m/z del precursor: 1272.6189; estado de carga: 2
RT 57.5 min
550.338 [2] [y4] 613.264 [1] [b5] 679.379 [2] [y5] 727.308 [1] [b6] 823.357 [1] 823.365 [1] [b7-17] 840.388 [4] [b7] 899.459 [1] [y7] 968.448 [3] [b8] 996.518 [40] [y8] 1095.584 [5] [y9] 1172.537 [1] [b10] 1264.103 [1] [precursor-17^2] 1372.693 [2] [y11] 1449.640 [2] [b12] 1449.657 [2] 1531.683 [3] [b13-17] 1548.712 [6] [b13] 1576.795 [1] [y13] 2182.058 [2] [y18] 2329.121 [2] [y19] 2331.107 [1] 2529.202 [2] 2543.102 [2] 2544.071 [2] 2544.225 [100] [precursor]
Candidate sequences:
1. TNFYSNIQGFNYVPGYEYVLR: 99%
PTMs: none
Monoisotopic mass: 2543.2121 Da
Precursor mass error: +4.4 ppm
Explained intensity: 95%
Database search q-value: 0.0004
Protein's organism: Chryseobacterium nematophagum
Neutral mass: 2543.223 Da
Cleavage: one end was not made by the enzyme
Residues whose order the peaks leave open: T1-N2, Y4-S5, G9-F10, N11-Y12, G15-Y16, Y18-R21

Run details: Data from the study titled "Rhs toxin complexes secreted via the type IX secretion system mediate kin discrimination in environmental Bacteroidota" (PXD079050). The analysed material came from Chryseobacterium nematophagum. The study asks how Rhs toxin complexes (RtnA, RtnB, RtnC) of Chryseobacterium nematophagum are secreted and whether secretion depends on the type IX secretion system. Culture supernatant proteins (secretomes) from wild type and a T9SS mutant were compared by label-free proteomics, three replicates each. Experimental condition: material: culture supernatant (secreted proteins); genotype: wild type; time: overnight culture; extract: TCA precipitation. The proteins had been digested by trypsin. MS used: timsTOF HT.